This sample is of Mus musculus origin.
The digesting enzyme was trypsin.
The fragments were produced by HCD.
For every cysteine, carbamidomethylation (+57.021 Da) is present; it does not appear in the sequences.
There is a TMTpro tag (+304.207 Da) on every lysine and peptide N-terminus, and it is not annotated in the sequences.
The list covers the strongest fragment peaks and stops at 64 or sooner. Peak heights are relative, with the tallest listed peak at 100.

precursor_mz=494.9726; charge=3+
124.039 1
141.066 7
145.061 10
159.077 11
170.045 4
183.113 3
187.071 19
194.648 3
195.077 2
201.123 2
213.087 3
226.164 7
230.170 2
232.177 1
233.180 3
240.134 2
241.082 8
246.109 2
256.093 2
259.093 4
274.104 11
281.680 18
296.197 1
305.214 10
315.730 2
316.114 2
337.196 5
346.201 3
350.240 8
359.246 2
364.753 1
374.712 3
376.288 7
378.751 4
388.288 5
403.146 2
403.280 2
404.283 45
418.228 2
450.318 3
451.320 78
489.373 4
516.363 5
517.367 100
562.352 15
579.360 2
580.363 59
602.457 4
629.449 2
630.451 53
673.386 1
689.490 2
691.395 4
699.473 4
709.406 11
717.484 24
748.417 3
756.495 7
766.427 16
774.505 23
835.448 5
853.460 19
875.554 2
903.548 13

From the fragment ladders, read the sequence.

Precursor: m/z 494.9726; charge: 3+; neutral mass: 1481.896 Da.

y series, reading in from the C-terminus, initial value water plus a proton (19.018):
y1 451.320: +432.302 = K(+304.21)
y2 580.363: +129.043 = E
y3 709.406: +129.043 = E
y4 766.427: +57.021 = G
y5 853.460: +87.033 = S
The last y ion falls 629.44 short of MH+, which corresponds to an unassigned stretch

The b series goes from the N-terminus, and its starting value is a proton (1.007):
b1 404.283: +403.276 = V with the terminal +304.21
b2 517.367: +113.084 = L/I
b3 630.451: +113.084 = L/I
b4 717.484: +87.033 = S
b5 774.505: +57.021 = G
b6 903.548: +129.043 = E
Delta (MH+ - H2O - last b): 561.34 = possibly E + K(+304.21) (order not shown)

VIISGEEK, calculated mass 1481.895 Da, is the peptide that was matched. Telling L from I takes more than these masses.

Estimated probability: 99%
Ion assignments: {"y1": 451.320, "y1++": 226.164, "y2": 580.363, "y3": 709.406, "y4": 766.427, "y5": 853.460, "b1": 404.283, "b2": 517.367, "b3": 630.451, "b4": 717.484, "b5": 774.505, "b6": 903.548, "y2-H2O": 562.352, "y2-H2O++": 281.680, "y3-H2O": 691.395, "y3-H2O++": 346.201, "y4-H2O": 748.417, "y4-H2O++": 374.712, "y5-H2O": 835.448, "y5-H2O++": 418.228, "b4-H2O": 699.473, "b5-H2O": 756.495, "a1": 376.288, "a2": 489.373, "a3": 602.457, "a4": 689.490, "a6": 875.554, "internal-SG": 145.061, "internal-GE-CO": 159.077, "internal-IS-H2O": 183.113, "internal-GE": 187.071, "internal-IS": 201.123, "internal-EE-H2O": 241.082, "internal-SGE-H2O": 256.093, "internal-EE": 259.093, "internal-SGE": 274.104, "internal-GEE": 316.114, "internal-SGEE": 403.146, "tag ion": 305.214}